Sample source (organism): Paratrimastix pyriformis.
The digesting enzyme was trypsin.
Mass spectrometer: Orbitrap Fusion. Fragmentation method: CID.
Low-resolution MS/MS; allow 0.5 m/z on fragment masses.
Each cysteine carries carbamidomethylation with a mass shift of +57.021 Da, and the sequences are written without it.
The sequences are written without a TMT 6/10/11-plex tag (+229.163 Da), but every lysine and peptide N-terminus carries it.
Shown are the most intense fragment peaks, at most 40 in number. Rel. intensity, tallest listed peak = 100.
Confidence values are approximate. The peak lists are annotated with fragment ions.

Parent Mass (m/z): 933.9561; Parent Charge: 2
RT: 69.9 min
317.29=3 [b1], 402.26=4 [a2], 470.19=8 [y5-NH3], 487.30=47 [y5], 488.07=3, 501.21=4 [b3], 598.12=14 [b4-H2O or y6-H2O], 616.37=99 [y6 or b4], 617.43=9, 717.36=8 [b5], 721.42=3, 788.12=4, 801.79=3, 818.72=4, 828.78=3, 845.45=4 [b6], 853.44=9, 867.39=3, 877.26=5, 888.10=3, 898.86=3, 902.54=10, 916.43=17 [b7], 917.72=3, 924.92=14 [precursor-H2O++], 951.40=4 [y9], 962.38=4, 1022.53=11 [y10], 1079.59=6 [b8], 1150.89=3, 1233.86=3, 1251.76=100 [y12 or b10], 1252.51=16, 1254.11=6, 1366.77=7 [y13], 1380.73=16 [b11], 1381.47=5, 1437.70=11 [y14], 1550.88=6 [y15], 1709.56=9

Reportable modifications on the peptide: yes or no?
None to report.

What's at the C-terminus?
R (arginine).

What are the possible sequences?
SIADTQAYGDEPGASR - firm, 99%

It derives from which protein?
Myosin-2 heavy chain (PAPYR_185, A0ABQ8UV24), residues 330 to 345.

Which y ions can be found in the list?
y5, y9, y10, y13, y14 and y15.

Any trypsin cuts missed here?
Missed sites: 0.